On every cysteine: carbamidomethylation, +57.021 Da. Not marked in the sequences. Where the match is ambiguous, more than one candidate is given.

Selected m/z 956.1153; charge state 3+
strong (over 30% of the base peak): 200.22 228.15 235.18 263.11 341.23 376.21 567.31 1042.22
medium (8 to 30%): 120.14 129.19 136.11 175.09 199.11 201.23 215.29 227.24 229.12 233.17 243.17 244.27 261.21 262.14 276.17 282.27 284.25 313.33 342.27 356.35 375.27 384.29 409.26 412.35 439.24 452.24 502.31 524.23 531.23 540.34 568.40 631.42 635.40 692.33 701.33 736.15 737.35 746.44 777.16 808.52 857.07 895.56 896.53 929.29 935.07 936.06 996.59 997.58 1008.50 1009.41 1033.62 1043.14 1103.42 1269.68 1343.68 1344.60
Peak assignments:
| m/z | ion |
|---|---|
| 175.09 | y1 |
| 502.31 | y4 |
| 631.42 | y5 |
| 746.44 | y6 |
| 996.59 | y8 |
| 1269.68 | y11 |
| 635.40 | y11²⁺ |
| 692.33 | y12²⁺ |
| 777.16 | y14²⁺ |
| 857.07 | y15²⁺ |
| 1042.22 | y19²⁺ |
| 263.11 | b2 |
| 376.21 | b3 |
| 384.29 | y3-NH3 |
| 235.18 | a2 |
| 120.14 | imm. F |
| 997.58 | y8 13C |
Top hit: DFIFNM(ox)PDSACGLLSADHLDETLLR (99%)
Molecular formula: C124H192N32O42S2; Intensity explained: 30%; Bond coverage: 12 of 24

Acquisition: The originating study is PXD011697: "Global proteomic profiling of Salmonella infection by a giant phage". The sample analysed here came from Salmonella phage SPN3US. Recorded for this sample: material: cells; medium: M9CA medium with glucose. Digestion of the proteins employed trypsin. The instrument used was Orbitrap Fusion Lumos. Fragment masses are of low resolution, good to about 0.5 m/z.